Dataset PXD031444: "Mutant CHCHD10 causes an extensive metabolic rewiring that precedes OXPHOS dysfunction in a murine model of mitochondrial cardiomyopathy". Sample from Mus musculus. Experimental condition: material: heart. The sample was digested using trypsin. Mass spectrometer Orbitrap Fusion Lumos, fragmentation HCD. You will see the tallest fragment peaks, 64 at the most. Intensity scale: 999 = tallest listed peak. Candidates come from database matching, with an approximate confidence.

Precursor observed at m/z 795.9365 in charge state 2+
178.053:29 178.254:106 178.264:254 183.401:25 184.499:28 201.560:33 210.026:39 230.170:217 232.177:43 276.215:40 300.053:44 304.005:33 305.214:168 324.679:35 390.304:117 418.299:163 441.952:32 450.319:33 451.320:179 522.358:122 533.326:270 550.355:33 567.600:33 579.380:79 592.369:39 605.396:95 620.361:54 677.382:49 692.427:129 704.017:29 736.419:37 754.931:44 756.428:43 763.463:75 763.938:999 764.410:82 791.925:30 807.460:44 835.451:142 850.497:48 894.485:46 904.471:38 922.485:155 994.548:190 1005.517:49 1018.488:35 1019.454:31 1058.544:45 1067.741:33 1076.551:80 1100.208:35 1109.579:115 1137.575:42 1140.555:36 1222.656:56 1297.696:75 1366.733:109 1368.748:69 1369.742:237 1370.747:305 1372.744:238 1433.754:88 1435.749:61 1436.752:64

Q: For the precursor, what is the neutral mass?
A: That works out to 1589.858 Da: (m/z − 1.00728) × 2.

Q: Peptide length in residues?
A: Length: 10 residues.

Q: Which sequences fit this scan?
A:
1) (+304.21)-LDSGSASM(+15.99)AK(+304.21) (prob. 99%)

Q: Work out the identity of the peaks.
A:
  305.214 whole tag
  390.304 a1
  418.299 b1
  451.320 y1
  522.358 y2
  533.326 b2
  592.369 a3
  605.396 y3-CH4SO
  620.361 b3
  677.382 b4
  692.427 y4-CH4SO
  736.419 a5
  756.428 y4
  763.463 y5-CH4SO
  763.938 p-CH4SO^2
  764.410 b5
  807.460 a6
  835.451 b6
  850.497 y6-CH4SO
  894.485 a7
  904.471 b7-H2O
  922.485 b7
  994.548 y8-CH4SO
  1005.517 b8-CH4SO
  1058.544 y8
  1076.551 b9-CH4SO
  1109.579 y9-CH4SO
  1140.555 b9

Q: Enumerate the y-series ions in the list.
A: y1, y2, y4 and y8.